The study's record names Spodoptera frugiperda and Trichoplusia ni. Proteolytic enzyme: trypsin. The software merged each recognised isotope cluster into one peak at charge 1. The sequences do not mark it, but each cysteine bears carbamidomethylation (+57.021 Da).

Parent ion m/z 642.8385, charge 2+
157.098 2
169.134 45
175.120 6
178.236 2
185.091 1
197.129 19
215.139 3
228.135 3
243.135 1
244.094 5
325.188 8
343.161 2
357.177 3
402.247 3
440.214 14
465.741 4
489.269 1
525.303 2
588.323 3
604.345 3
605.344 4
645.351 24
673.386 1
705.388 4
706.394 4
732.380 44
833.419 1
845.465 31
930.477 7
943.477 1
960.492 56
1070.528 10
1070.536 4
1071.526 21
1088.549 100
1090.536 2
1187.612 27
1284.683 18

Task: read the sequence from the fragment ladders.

Neutral precursor mass: 1283.662 Da, from m/z 642.8385 at charge 2+.

From the C-terminus, the y series, with water plus one proton (19.018) as its origin:
y1 175.120: +156.102 = R
y3 402.247: +227.127 = a gap consistent with A + R, or L/I + N, or Q + V
y4 588.323: +186.076 = W
y5 645.351: +57.028 = G
y6 732.380: +87.029 = S
y7 845.465: +113.085 = L/I
y8 960.492: +115.027 = D
y9 1088.549: +128.057 = Q
y10 1187.612: +99.063 = V
Mass difference, last y ion to MH+: 97.06 = P

The b ladder begins at 1.007 (a proton) and is read from the N-terminus:
b2 197.129: +196.122 = a gap consistent with P + V
b3 325.188: +128.059 = Q
b4 440.214: +115.026 = D

Together the steps give PVQDLSGW[227.127]R, with each open stretch written as its mass. Each L may be isoleucine.

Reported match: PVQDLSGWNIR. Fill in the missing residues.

227.127 = NI (calculated 227.127)
Calculated mass 1283.662 Da; observed 1283.662 Da.

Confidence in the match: 99%
Peak labels:
169.13  a2
175.12  y1
197.13  b2
228.14  VQ internal
244.09  QD internal
325.19  b3
343.16  VQD internal
357.18  QDL internal
402.25  y3
440.21  b4
588.32  y4
645.35  y5
732.38  y6
845.47  y7
960.49  y8
1070.54  y9-H2O
1071.53  y9-NH3
1088.55  y9
1187.61  y10